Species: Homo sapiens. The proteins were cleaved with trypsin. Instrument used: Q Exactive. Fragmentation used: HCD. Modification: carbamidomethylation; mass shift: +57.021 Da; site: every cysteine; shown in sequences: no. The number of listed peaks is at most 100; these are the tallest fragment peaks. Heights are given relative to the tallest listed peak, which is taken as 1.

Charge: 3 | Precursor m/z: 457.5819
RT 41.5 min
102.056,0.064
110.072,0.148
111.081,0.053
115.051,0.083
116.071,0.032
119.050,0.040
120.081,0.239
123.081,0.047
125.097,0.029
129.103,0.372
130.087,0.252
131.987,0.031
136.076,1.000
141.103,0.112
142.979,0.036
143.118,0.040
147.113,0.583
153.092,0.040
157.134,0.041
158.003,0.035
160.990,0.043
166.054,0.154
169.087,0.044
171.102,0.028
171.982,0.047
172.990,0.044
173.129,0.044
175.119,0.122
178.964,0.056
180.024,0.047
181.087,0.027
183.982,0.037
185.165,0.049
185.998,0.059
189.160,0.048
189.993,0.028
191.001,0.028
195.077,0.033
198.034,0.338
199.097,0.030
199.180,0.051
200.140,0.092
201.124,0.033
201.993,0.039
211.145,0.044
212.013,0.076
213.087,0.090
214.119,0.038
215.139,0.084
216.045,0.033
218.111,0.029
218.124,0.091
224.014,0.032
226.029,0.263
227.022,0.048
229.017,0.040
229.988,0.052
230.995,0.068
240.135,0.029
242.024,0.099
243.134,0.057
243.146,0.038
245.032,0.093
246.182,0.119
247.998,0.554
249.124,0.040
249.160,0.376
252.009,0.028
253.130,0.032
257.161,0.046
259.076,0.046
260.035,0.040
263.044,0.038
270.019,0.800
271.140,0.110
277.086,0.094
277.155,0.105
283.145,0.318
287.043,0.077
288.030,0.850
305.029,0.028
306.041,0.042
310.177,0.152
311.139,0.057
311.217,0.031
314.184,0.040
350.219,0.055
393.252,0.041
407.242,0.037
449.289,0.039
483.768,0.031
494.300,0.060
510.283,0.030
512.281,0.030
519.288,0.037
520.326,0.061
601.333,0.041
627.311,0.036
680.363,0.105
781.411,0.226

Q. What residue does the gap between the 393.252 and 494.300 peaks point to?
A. The observed gap, 101.048, agrees with the residue mass of threonine (T), 101.048.

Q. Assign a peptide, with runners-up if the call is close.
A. YLAK(gg)TGETFVK, probability 0.99

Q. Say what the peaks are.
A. [(136.076, "immonium Y"), (147.113, "y1"), (249.160, "a2"), (129.103, "y1-H2O"), (130.087, "y1-NH3"), (120.081, "immonium F"), (781.411, "y7"), (246.182, "y2"), (680.363, "y6"), (277.155, "b2"), (102.056, "immonium E"), (494.300, "y4"), (393.252, "y3"), (512.281, "y8^2")]

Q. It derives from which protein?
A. Dedicator of cytokinesis protein 1 (DOCK1, Q14185), residues 1162 to 1172.

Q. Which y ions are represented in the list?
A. y1, y2, y3, y4, y6, y7 and y8.

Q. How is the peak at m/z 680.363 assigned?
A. The peak at m/z 680.363 belongs to y6, i.e. the last 6 residues (GETFVK), charge 1+.

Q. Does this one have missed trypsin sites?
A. No missed cleavages.